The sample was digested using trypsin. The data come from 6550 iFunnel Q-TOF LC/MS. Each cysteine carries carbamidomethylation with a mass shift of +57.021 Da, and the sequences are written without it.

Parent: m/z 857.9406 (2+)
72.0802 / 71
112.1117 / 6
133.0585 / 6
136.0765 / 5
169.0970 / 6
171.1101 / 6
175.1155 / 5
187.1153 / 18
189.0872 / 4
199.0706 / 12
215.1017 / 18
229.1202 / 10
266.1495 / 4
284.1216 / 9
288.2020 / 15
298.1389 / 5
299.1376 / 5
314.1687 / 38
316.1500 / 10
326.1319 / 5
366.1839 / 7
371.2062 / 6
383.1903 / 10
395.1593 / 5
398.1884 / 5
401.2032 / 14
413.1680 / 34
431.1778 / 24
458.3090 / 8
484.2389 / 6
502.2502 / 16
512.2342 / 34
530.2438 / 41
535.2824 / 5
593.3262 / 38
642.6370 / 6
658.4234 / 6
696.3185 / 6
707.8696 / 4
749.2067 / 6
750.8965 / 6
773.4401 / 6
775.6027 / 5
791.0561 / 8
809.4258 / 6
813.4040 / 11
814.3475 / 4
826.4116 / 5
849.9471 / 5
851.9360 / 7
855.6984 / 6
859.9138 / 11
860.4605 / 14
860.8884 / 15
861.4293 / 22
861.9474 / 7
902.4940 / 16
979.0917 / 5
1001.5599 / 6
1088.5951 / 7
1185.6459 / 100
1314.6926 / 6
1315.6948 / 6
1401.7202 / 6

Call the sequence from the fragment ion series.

In neutral form, the 2+ precursor at m/z 857.9406 has a mass of 1713.867 Da.

y ions in order from the C-terminus, measured from water plus a proton (19.018):
y1 175.1155: +156.0977 = R
y2 288.2020: +113.0865 = L/I
y4 458.3090: +170.1070 = maybe A + V, or G + L/I; order not shown
y6 658.4234: +200.1144 = maybe L/I + S, or T + V; order not shown
y7 773.4401: +115.0167 = D
y8 902.4940: +129.0539 = E
y9 1001.5599: +99.0659 = V
y10 1088.5951: +87.0352 = S
y11 1185.6459: +97.0508 = P
y12 1314.6926: +129.0467 = E
y13 1401.7202: +87.0276 = S
Difference between MH+ and the last y ion: 313.15 = a stretch of undetermined residues

From the N-terminus, the b series, with one proton (1.007) as its origin:
b2 215.1017: +214.0944 = maybe D + V; order not shown
b3 314.1687: +99.0670 = V
b4 401.2032: +87.0345 = S
b5 530.2438: +129.0406 = E
b ion 813.4040: +283.1602 = a stretch of undetermined residues

Result: [214.0944]VSEPSVED[200.1144][170.1070]LR, incomplete where a mass is shown. Read L as L or I.

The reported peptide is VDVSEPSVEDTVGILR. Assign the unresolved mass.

214.0944: VD, 214.095 by calculation
200.1144: TV, 200.116 by calculation
170.1070: GI, 170.106 by calculation
Its calculated mass is 1713.878 Da, and the precursor gives 1713.867.

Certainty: 99%
Fragment ions: {"Imm-V": 72.0802, "y1": 175.1155, "b2": 215.1017, "int VE": 229.1202, "y2": 288.2020, "int VSE-H2O": 298.1389, "b3": 314.1687, "int VSE": 316.1500, "b4-H2O": 383.1903, "b4": 401.2032, "int DVSE": 431.1778, "y4": 458.3090, "a5": 502.2502, "b5-H2O": 512.2342, "b5": 530.2438, "y11^2+": 593.3262, "y6": 658.4234, "b7-H2O": 696.3185, "y14^2+": 750.8965, "y7": 773.4401, "b8": 813.4040, "y8": 902.4940, "y9": 1001.5599, "y10": 1088.5951, "y11": 1185.6459, "y12": 1314.6926, "y12 13C": 1315.6948, "y13": 1401.7202}